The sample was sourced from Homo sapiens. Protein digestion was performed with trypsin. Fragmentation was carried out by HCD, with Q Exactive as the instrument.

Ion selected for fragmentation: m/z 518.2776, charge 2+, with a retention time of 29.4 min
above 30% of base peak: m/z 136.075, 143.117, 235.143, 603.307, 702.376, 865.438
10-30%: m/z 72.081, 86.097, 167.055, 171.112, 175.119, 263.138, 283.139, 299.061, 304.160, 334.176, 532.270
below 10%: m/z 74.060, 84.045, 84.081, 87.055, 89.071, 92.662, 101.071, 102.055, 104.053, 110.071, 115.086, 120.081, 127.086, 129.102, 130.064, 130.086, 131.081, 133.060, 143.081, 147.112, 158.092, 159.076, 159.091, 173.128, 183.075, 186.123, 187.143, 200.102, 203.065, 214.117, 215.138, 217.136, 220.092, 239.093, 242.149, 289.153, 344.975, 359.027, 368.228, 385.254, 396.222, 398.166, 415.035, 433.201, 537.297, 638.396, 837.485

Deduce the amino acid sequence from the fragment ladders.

Neutral mass 1034.541 Da (precursor m/z 518.2776, 2+).

y series (read from the C-terminus; start 19.018, water plus a proton):
y1 175.119: +156.101 = R
y2 304.160: +129.041 = E
y3 433.201: +129.041 = E
y4 532.270: +99.069 = V
y5 603.307: +71.037 = A
y6 702.376: +99.069 = V
y7 865.438: +163.062 = Y
How far from the last y ion to MH+? 170.11 = a gap consistent with A + V, or G + L/I

Series: b; read from: N-terminus; start: a proton (1.007):
b2 171.112: +170.105 = a gap consistent with A + V, or G + L/I
b3 334.176: +163.064 = Y

From these steps alone: [170.105 Da]YVAVEER.

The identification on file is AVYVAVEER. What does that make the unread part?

The gap of 170.105 is AV, calculated 170.106.
The peptide's calculated mass is 1034.540 Da.

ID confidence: confident, 99%
Fragment ions: 175.119: y1, 304.160: y2, 433.201: y3, 532.270: y4, 603.307: y5, 702.376: y6, 865.438: y7, 171.112: b2, 334.176: b3, 158.092: y1-17, 143.117: a2, 235.143: int(VY-28), 263.138: int(VY), 72.081: imm V, 84.045: imm E-18, 102.055: imm E, 136.075: imm Y